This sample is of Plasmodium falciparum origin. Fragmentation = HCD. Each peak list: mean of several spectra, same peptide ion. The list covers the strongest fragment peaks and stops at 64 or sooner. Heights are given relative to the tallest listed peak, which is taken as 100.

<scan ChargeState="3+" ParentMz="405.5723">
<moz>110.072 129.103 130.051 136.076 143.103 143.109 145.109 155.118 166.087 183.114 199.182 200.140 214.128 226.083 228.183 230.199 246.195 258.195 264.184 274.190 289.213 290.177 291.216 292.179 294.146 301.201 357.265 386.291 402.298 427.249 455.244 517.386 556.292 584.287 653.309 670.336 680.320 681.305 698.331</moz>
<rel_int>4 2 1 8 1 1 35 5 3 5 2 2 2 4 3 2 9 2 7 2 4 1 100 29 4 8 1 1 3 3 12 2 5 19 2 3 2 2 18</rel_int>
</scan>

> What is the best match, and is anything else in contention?
[+144.1021]-FYENILK[+144.1021]
Confidence in the match: 99%

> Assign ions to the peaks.
136.08 = imm Y, 145.11 = cleaved tag, 264.18 = a1, 274.19 = y1-NH3, 291.22 = y1, 292.18 = b1, 386.29 = y2-H2O, 427.25 = a2, 455.24 = b2, 517.39 = y3, 556.29 = a3, 584.29 = b3, 670.34 = a4, 680.32 = b4-H2O, 681.31 = b4-NH3, 698.33 = b4

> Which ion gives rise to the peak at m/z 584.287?
The signal at m/z 584.287 corresponds to b3, namely the first 3 residues (FYE), charge 1+.